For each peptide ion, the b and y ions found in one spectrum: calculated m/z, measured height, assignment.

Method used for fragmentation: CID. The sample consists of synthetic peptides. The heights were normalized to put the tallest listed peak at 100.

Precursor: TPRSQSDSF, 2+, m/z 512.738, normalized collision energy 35
166.0863;30.2 [y1] 199.1077;0.6 [b2] 253.1183;49.4 [y2] 329.1694;0.5 [b6^2+] 355.2088;17.4 [b3] 368.1452;9.6 [y3] 386.6828;28.1 [b7^2+] 413.6881;1.2 [y7^2+] 430.1989;100.0 [b8^2+] 442.2408;5.4 [b4]
455.1772;14.1 [y4] 462.2145;16.6 [y8^2+] 570.2994;38.4 [b5] 583.2358;3.2 [y5] 657.3315;26.8 [b6] 670.2679;13.1 [y6] 772.3584;84.7 [b7] 826.3690;7.3 [y7] 859.3904;57.2 [b8] 923.4218;1.3 [y8]

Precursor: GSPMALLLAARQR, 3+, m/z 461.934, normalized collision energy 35
145.0608;1.3 [b2] 152.0924;0.1 [y2^2+] 175.1190;0.2 [y1] 230.1430;0.1 [y3^2+] 242.1135;0.1 [b3] 265.6615;0.2 [y4^2+] 301.1801;0.6 [y5^2+] 303.1775;0.1 [y2] 357.7221;0.5 [y6^2+] 373.1540;0.3 [b4]
414.2641;100.0 [y7^2+] 444.1911;1.8 [b5] 470.8062;1.1 [y8^2+] 506.3247;1.8 [y9^2+] 530.3157;0.1 [y4] 541.3130;0.4 [b11^2+] 557.2752;0.3 [b6] 571.8450;1.4 [y10^2+] 601.3528;0.1 [y5] 605.3423;0.3 [b12^2+]
620.3713;18.0 [y11^2+] 670.3593;0.1 [b7] 714.4370;0.1 [y6] 783.4433;0.2 [b8] 827.5210;0.1 [y7] 854.4804;0.1 [b9] 940.6050;0.1 [y8] 1239.7355;0.1 [y11]

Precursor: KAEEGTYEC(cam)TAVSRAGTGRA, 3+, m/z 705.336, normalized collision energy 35
200.1394;0.3 [b2] 231.1270;0.1 [y5^2+] 246.1561;0.1 [y2] 258.1266;0.1 [b5^2+] 303.1775;0.2 [y3] 329.1819;1.6 [b3] 344.6961;0.1 [y7^2+] 388.2121;0.7 [y8^2+] 390.1821;0.4 [b7^2+] 404.2252;0.6 [y4]
437.7463;1.0 [y9^2+] 454.7034;0.6 [b8^2+] 458.2245;2.0 [b4] 461.2467;1.8 [y5] 473.2649;1.6 [y10^2+] 515.2460;1.0 [b5] 523.7887;2.1 [y11^2+] 532.2838;2.7 [y6] 534.7188;0.4 [b9^2+] 585.2426;0.3 [b10^2+]
603.8040;9.9 [y12^2+] 616.2937;2.2 [b6] 668.3253;11.2 [y13^2+] 670.2953;4.7 [b12^2+] 688.3849;4.8 [y7] 749.8570;18.1 [y14^2+] 775.4169;0.6 [y8] 779.3570;1.5 [b7] 791.8619;2.6 [b14^2+] 800.3808;12.9 [y15^2+]
827.3805;1.1 [b15^2+] 828.8915;63.7 [y16^2+] 855.8912;0.4 [b16^2+] 874.4854;0.3 [y9] 893.4128;44.7 [y17^2+] 906.4150;0.2 [b17^2+] 908.3996;2.1 [b8] 934.9258;0.6 [b18^2+] 945.5225;0.3 [y10] 957.9341;71.6 [y18^2+]
993.4527;100.0 [y19^2+] 1046.5702;0.2 [y11] 1068.4303;0.5 [b9] 1169.4779;0.4 [b10] 1206.6008;0.3 [y12] 1240.5150;0.8 [b11] 1335.6434;0.1 [y13] 1339.5835;0.3 [b12] 1426.6155;0.1 [b13] 1582.7166;0.1 [b14]

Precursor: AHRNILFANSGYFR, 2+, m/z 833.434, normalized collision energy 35
322.1874;10.1 [y2] 365.2044;10.6 [b3] 462.2641;17.2 [b8^2+] 479.2473;22.1 [b4] 481.2299;3.2 [y8^2+] 485.2507;4.4 [y3] 519.2856;10.4 [b9^2+] 542.2722;23.2 [y4] 562.8016;4.2 [b10^2+] 591.3123;17.6 [b11^2+]
592.3314;24.5 [b5] 594.3140;42.9 [y10^2+] 629.3042;19.8 [y5] 651.3355;4.5 [y11^2+] 672.8440;11.3 [b12^2+] 705.4155;38.3 [b6] 729.3860;33.0 [y12^2+] 743.3471;38.1 [y6] 746.3782;13.2 [b13^2+] 814.3842;55.4 [y7]
852.4839;33.4 [b7] 923.5210;18.8 [b8] 961.4526;66.1 [y8] 1037.5640;18.8 [b9] 1074.5367;100.0 [y9] 1124.5959;5.3 [b10] 1181.6174;16.7 [b11] 1187.6207;36.7 [y10] 1301.6637;65.3 [y11] 1344.6808;14.1 [b12]
1457.7648;2.0 [y12] 1491.7491;21.8 [b13]

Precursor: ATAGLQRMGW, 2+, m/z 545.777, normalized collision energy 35
173.0921;4.8 [b2] 205.0972;68.5 [y1] 244.1292;8.1 [b3] 262.1186;40.7 [y2] 301.1506;8.9 [b4] 339.1630;0.1 [y5^2+] 349.7008;1.2 [b7^2+] 393.1591;23.7 [y3] 414.2347;35.9 [b5] 415.2211;13.9 [b8^2+]
443.7318;21.9 [b9^2+] 510.2582;25.3 [y9^2+] 549.2602;1.4 [y4] 677.3188;100.0 [y5] 698.3944;33.2 [b7] 790.4028;21.6 [y6] 829.4349;64.3 [b8] 847.4243;48.7 [y7] 886.4564;90.3 [b9] 918.4614;30.0 [y8]
1019.5091;1.1 [y9]

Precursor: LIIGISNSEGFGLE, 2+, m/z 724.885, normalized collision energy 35
227.1754;5.0 [b2] 261.1445;4.2 [y2] 318.1660;14.4 [y3] 340.2595;12.1 [b3] 397.2809;20.2 [b4] 465.2344;9.2 [y4] 510.3650;65.2 [b5] 522.2559;17.4 [y5] 597.3970;9.2 [b6] 651.2985;81.5 [y6]
711.4399;12.4 [b7] 738.3304;12.1 [y7] 798.4720;6.5 [b8] 852.3734;7.0 [y8] 927.5146;22.1 [b9] 939.4054;100.0 [y9] 984.5360;8.1 [b10] 1052.4895;3.0 [y10] 1109.5110;36.3 [y11] 1131.6045;47.4 [b11]
1188.6259;39.6 [b12] 1222.5950;1.8 [y12] 1301.7100;25.7 [b13] 1335.6791;0.6 [y13]

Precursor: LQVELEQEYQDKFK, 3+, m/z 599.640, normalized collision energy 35
242.1499;7.9 [b2] 269.1552;0.1 [y4^2+] 294.1812;0.3 [y2] 333.1845;0.1 [y5^2+] 341.2183;1.6 [b3] 414.7162;0.7 [y6^2+] 422.2762;0.9 [y3] 470.2609;0.6 [b4] 479.2375;0.2 [y7^2+] 537.3031;0.4 [y4]
543.2667;1.0 [y8^2+] 583.3450;0.8 [b5] 607.7880;0.8 [y9^2+] 664.3301;3.8 [y10^2+] 665.3617;0.7 [y5] 712.3876;0.5 [b6] 728.8514;14.6 [y11^2+] 752.3699;0.4 [b12^2+] 778.3856;100.0 [y12^2+] 828.4250;0.3 [y6]
840.4462;0.2 [b7] 842.4149;7.6 [y13^2+] 957.4677;0.1 [y7] 969.4888;0.3 [b8] 1085.5262;0.1 [y8] 1132.5521;0.1 [b9] 1214.5688;0.1 [y9] 1260.6107;0.1 [b10] 1327.6528;0.1 [y10]

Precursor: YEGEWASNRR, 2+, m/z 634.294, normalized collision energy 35
293.1132;7.6 [b2] 302.1697;0.6 [y5^2+] 331.2201;0.7 [y2] 350.1347;2.7 [b3] 395.2094;33.4 [y6^2+] 445.2630;1.2 [y3] 459.7307;0.7 [y7^2+] 479.1772;7.8 [b4] 488.2414;100.0 [y8^2+] 532.2950;2.1 [y4]
552.7627;3.4 [y9^2+] 603.3322;5.1 [y5] 665.2566;1.3 [b5] 736.2937;1.8 [b6] 789.4114;2.5 [y6] 823.3257;0.7 [b7] 918.4540;0.2 [y7] 937.3687;0.1 [b8] 975.4755;1.4 [y8] 1093.4697;7.1 [b9]
1104.5181;0.1 [y9]

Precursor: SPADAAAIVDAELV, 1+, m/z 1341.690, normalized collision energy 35
431.2500;0.1 [y4] 442.1932;1.4 [b5] 513.2303;1.7 [b6] 584.2675;4.3 [b7] 697.3515;17.4 [b8] 758.4294;0.7 [y7] 796.4199;18.2 [b9] 829.4666;1.4 [y8] 900.5037;0.3 [y9] 911.4469;11.6 [b10]
971.5408;0.6 [y10] 982.4840;16.2 [b11] 1086.5677;0.1 [y11] 1111.5266;78.0 [b12] 1157.6049;0.2 [y12] 1224.6107;100.0 [b13]

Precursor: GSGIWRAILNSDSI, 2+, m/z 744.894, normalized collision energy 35
219.1339;2.7 [y2] 315.1663;1.9 [b4] 334.1609;1.7 [y3] 421.1929;7.2 [y4] 421.2376;7.2 [b8^2+] 501.2456;4.3 [b5] 534.8011;4.4 [b10^2+] 535.2358;16.4 [y5] 578.3171;5.5 [b11^2+] 635.8306;24.3 [b12^2+]
644.3564;5.3 [y11^2+] 648.3199;36.5 [y6] 657.3467;14.2 [b6] 679.3466;100.0 [b13^2+] 716.3832;43.2 [y13^2+] 728.3839;37.2 [b7] 761.4039;5.9 [y7] 832.4411;5.7 [y8] 841.4679;55.1 [b8] 954.5519;61.1 [b9]
988.5422;4.6 [y9] 1068.5948;27.3 [b10] 1155.6270;5.0 [b11] 1174.6215;5.4 [y10] 1270.6538;7.7 [b12] 1287.7056;0.8 [y11] 1357.6859;2.7 [b13]

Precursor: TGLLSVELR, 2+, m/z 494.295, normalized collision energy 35
159.0764;3.3 [b2] 175.1190;2.3 [y1] 272.1605;42.5 [b3] 288.2030;8.5 [y2] 302.1767;0.2 [y5^2+] 358.7187;2.7 [y6^2+] 385.2445;28.7 [b4] 415.2607;9.5 [y7^2+] 417.2456;18.5 [y3] 472.2766;10.5 [b5]
516.3140;26.8 [y4] 571.3450;3.8 [b6] 603.3461;100.0 [y5] 700.3876;3.2 [b7] 716.4301;64.4 [y6] 813.4716;1.9 [b8] 829.5142;6.7 [y7] 886.5356;1.5 [y8]

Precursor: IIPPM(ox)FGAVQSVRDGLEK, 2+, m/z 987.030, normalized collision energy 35
324.2282;0.1 [b3] 389.2395;0.1 [y3] 421.2809;0.1 [b4] 446.2609;1.6 [y4] 516.2776;0.3 [y9^2+] 561.2878;0.2 [y5] 568.3163;0.4 [b5] 629.8411;0.1 [y12^2+] 703.3754;0.2 [y13^2+] 706.8896;0.1 [b13^2+]
717.3890;0.8 [y6] 764.4030;0.1 [b14^2+] 772.4062;0.7 [b7] 776.8931;1.1 [y14^2+] 792.9138;0.3 [b15^2+] 816.4574;0.4 [y7] 825.4194;1.4 [y15^2+] 843.4433;1.7 [b8] 849.4558;0.3 [b16^2+] 873.9458;100.0 [y16^2+]
903.4894;0.8 [y8] 913.9771;1.4 [b17^2+] 930.4879;1.3 [y17^2+] 942.5117;1.6 [b9] 1031.5480;0.8 [y9] 1070.5703;0.2 [b10] 1130.6165;0.5 [y10] 1157.6023;0.3 [b11] 1201.6536;0.4 [y11] 1256.6708;0.7 [b12]
1258.6750;0.7 [y12] 1405.7434;0.7 [y13] 1412.7719;0.2 [b13] 1527.7988;1.1 [b14] 1552.7788;0.2 [y14] 1584.8203;0.1 [b15] 1649.8315;1.2 [y15] 1697.9043;0.5 [b16] 1746.8843;1.4 [y16] 1826.9469;0.5 [b17]

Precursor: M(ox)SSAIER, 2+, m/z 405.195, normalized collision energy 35
175.1190;66.5 [y1] 235.0747;54.5 [b2] 288.1610;6.3 [y5^2+] 304.1616;67.2 [y2] 322.1067;25.4 [b3] 331.6770;34.0 [y6^2+] 393.1439;33.1 [b4] 417.2456;38.4 [y3] 488.2827;70.8 [y4] 506.2279;8.6 [b5]
575.3148;100.0 [y5] 635.2705;22.8 [b6] 662.3468;20.7 [y6]

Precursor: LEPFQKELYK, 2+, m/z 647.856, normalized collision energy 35
243.1339;2.8 [b2] 310.1761;1.3 [y2] 340.1867;0.2 [b3] 372.2080;0.4 [b6^2+] 404.7318;0.4 [y6^2+] 423.2602;1.9 [y3] 478.2660;0.9 [y7^2+] 487.2551;0.5 [b4] 493.2713;0.4 [b8^2+] 526.7924;100.0 [y8^2+]
552.3028;1.6 [y4] 591.3137;1.7 [y9^2+] 615.3137;12.3 [b5] 680.3978;2.1 [y5] 743.4086;1.6 [b6] 808.4564;2.8 [y6] 872.4512;1.6 [b7] 955.5247;1.3 [y7] 985.5353;2.5 [b8] 1052.5775;14.6 [y8]
1148.5986;2.9 [b9]